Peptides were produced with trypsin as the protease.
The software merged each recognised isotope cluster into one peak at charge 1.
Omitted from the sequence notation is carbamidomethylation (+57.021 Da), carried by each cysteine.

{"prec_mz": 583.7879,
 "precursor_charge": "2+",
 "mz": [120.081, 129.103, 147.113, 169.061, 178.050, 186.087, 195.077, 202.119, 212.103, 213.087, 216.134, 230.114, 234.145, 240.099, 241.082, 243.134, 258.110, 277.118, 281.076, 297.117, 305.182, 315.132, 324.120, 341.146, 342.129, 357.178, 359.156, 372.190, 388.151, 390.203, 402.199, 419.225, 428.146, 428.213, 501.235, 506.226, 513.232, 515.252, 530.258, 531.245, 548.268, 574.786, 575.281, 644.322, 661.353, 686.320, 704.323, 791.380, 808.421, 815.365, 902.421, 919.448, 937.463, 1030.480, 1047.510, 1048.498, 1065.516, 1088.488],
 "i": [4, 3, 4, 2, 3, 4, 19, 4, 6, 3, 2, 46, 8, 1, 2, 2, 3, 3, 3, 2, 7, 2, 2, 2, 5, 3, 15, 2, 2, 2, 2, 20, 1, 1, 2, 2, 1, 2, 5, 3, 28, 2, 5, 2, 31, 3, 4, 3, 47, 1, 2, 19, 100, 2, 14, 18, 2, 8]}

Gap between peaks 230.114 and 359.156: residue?
They sit 129.042 apart, and that matches glutamate (E) (residue mass 129.043).

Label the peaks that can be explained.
{"120.081": "Imm-F", "129.103": "y1-H2O", "147.113": "y1", "186.087": "int. NA", "202.119": "a2", "212.103": "b2-H2O", "213.087": "b2-NH3", "216.134": "y2-H2O", "230.114": "b2", "234.145": "y2", "240.099": "int. QE-H2O", "243.134": "int. LE", "258.110": "int. QE", "277.118": "int. EF", "305.182": "y3", "315.132": "int. ENA", "341.146": "b3-H2O", "342.129": "b3-NH3", "357.178": "int. LEN", "359.156": "b3", "372.190": "int. EFL-H2O", "390.203": "int. EFL", "402.199": "y4-NH3", "419.225": "y4", "428.213": "int. LENA", "506.226": "b4", "530.258": "y5-H2O", "531.245": "y5-NH3", "548.268": "y5", "574.786": "precursor-H2O(2+)", "575.281": "precursor-NH3(2+)", "644.322": "y6-NH3", "661.353": "y6", "808.421": "y7", "919.448": "y8-H2O", "937.463": "y8", "1047.510": "y9-H2O", "1048.498": "y9-NH3", "1065.516": "y9"}

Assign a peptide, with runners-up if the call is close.
TQEFLENASK
Confidence: very strong
Other contenders: none

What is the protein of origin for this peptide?
RNA polymerase II subunit A C-terminal domain phosphatase (LOC113504842, A0A7E5WSI8, Trichoplusia ni), residues 193 to 202.

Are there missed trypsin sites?
No missed cleavages.